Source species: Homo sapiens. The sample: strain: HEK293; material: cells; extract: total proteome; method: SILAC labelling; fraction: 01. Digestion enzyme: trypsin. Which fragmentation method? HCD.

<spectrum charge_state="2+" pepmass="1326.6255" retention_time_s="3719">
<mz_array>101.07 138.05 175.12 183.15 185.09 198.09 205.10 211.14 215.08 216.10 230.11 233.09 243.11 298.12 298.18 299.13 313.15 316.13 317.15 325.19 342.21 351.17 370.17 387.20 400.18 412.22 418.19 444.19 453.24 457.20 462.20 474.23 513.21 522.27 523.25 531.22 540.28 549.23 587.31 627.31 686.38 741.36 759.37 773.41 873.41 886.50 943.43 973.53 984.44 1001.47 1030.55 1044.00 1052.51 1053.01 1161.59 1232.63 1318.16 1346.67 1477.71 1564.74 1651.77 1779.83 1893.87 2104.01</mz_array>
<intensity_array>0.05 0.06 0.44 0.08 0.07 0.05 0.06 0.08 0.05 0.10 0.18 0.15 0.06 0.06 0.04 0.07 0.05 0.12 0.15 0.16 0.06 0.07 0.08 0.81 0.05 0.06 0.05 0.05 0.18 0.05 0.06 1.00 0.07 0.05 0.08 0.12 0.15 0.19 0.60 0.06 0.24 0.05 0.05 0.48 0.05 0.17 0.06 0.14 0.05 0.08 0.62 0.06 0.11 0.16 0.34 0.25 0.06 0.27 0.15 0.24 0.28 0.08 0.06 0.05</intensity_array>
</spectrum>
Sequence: MTTQSPLNQSSMNAMGSLSVLSPDR [99%]
Modifications: none; Calculated monoisotopic mass: 2651.2353 Da; Observed mass: 2651.236 Da
Assigned peaks: 101.07: Q immonium | 175.12: y1 | 183.15: int PL-28 | 185.09: int SP | 198.09: int QS-18 | 205.10: a2 | 211.14: int PL | 215.08: b2-18 | 216.10: int QS | 230.11: int TQ | 233.09: b2 | 243.11: int NQ | 298.18: int SPL | 299.13: int TQS-18 | 313.15: int QSP | 316.13: b3-18 | 317.15: int TQS | 325.19: int PLN | 370.17: y3-17 | 387.20: y3 | 412.22: int SPLN | 418.19: int TTQS | 444.19: b4-18 | 453.24: int PLNQ | 457.20: y4-17 | 462.20: b4 | 474.23: y4 | 531.22: b5-18 | 540.28: int PLNQS | 549.23: b5 | 587.31: y5 | 627.31: int PLNQSS | 686.38: y6 | 741.36: b7-18 | 759.37: b7 | 773.41: y7 | 873.41: b8 | 886.50: y8 | 973.53: y9 | 984.44: b9-17 | 1001.47: b9 | 1030.55: y10 | 1044.00: y20-17^2+ | 1052.51: y20^2+ | 1053.01: y20^2+ M+1 | 1161.59: y11 | 1232.63: y12 | 1346.67: y13 | 1477.71: y14 | 1564.74: y15 | 1651.77: y16 | 1779.83: y17 | 1893.87: y18 | 2104.01: y20